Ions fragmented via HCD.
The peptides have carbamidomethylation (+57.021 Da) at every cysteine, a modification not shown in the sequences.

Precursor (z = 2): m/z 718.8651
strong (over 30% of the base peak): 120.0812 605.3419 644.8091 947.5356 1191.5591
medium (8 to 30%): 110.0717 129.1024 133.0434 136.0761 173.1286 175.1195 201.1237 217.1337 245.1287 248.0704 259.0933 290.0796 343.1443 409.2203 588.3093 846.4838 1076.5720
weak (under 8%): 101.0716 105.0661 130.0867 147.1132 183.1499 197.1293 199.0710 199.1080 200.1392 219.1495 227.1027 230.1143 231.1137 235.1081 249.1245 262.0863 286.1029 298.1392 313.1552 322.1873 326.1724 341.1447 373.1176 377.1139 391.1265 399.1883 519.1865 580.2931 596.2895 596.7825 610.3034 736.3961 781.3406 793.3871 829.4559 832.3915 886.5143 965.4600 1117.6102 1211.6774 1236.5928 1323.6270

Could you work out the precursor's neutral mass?
1435.716 Da; that is (m/z − 1.00728) times 2.

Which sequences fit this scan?
LSCETQLPVSFR
Confidence: 99%

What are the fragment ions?
101.07 → Imm-Q
120.08 → Imm-F
133.04 → Imm-C(cam)
173.13 → a2+
175.12 → y1+
197.13 → int. PV
201.12 → b2+
230.11 → int. TQ
235.11 → int. SF
248.07 → int. SC
262.09 → int. CE-CO
290.08 → int. CE
322.19 → y2+
343.14 → b3-H2O+
373.12 → int. CET-H2O
377.11 → int. SCE
391.13 → int. CET
409.22 → y3+
519.19 → int. CETQ
588.31 → y5-NH3+
605.34 → y5+
829.46 → y7-NH3+
832.39 → b7+
846.48 → y7+
947.54 → y8+
1076.57 → y9+
1236.59 → y10+
1323.63 → y11+